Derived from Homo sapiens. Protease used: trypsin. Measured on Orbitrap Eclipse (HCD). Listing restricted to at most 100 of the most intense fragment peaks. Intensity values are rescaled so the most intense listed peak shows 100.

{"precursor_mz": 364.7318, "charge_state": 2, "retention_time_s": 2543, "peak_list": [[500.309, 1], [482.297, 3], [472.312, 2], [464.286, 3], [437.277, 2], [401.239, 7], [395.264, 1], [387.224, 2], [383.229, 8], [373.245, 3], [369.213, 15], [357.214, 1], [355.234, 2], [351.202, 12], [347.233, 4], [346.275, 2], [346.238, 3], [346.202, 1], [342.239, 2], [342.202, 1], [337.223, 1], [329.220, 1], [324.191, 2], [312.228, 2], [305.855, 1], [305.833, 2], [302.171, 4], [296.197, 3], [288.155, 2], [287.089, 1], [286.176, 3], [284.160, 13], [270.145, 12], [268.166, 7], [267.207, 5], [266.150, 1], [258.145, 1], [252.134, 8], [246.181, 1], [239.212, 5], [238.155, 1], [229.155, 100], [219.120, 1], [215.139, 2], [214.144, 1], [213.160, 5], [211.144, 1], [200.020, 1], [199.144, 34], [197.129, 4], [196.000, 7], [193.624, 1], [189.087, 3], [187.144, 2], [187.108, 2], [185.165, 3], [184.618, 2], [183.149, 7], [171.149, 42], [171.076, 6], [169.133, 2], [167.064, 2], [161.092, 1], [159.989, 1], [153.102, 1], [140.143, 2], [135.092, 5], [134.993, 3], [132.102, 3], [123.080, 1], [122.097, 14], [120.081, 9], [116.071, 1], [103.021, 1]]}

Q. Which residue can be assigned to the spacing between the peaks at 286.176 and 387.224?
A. The spacing comes out at 101.048. That corresponds to threonine (T), residue mass 101.048.

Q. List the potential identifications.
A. {"VVSTLPI": "90%"}

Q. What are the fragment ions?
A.
229.155,y2
171.149,a2
199.144,b2
369.213,b4-H2O
284.160,internal-STL-H2O
270.145,internal-VST-H2O
268.166,b3-H2O
401.239,internal-VSTL
171.076,internal-ST-H2O
302.171,internal-STL
197.129,internal-TL-H2O
132.102,y1
286.176,b3
482.297,b5-H2O
189.087,internal-ST
387.224,b4
215.139,internal-TL
288.155,internal-VST
187.144,internal-TL-CO
472.312,a5
342.239,y3
187.108,internal-VS
500.309,b5
211.144,y2-H2O
161.092,internal-ST-CO

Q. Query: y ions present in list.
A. y1, y2 and y3.